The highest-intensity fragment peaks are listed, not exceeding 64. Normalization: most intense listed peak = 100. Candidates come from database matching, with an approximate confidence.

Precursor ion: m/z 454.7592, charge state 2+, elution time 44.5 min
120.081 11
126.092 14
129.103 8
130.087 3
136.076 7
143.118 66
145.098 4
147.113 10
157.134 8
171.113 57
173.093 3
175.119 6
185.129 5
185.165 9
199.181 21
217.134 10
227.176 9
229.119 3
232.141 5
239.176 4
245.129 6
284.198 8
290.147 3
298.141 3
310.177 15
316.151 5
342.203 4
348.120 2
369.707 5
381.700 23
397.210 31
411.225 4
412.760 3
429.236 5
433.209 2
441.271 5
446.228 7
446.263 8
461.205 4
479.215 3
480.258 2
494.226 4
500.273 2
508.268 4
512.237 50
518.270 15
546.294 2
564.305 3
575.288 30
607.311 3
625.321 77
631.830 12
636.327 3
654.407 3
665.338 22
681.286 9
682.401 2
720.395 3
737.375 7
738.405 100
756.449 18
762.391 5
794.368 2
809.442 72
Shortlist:
* VAIIDSYK, probability 99%
Mods: none
Chemical formula: C42H69N9O13
Calculated mass: 907.5015 Da
Matched intensity: 68%
Backbone bonds with an ion: 7 of 7
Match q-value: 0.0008
Neutral mass: 907.504 Da
Peak annotations:
738.405 y6
625.321 y5
809.442 y7
143.118 a2
171.113 b2
512.237 y4
397.210 y3
199.181 internal II-CO
310.177 y2
147.113 y1
227.176 internal II
129.103 y1-H2O
157.134 internal AI-CO
284.198 b3
136.076 imm. Y
185.129 internal AI
316.151 internal IDS
429.236 internal IIDS
369.707 y6^2
342.203 internal IID
494.226 y4-H2O
229.119 internal ID
130.087 y1-NH3
298.141 internal IDS-H2O
607.311 y5-H2O
479.215 internal IDSY
720.395 y6-H2O

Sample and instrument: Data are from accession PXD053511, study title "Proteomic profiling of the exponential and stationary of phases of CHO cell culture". The specimen is from Cricetulus griseus. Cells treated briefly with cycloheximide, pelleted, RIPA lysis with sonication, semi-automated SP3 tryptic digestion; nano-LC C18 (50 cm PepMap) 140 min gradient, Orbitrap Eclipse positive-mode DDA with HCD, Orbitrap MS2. The sample: strain: CHO-K1GS (non-antibody producing); material: cell pellet; medium: CD FortiCHO with 4 mM L-glutamine; treatment: cycloheximide before harvest; dose: 100 µg/ml for 5 min; time: 96 h (exponential phase). The proteins had been digested by trypsin. Instrument: Orbitrap Eclipse; fragmentation: HCD.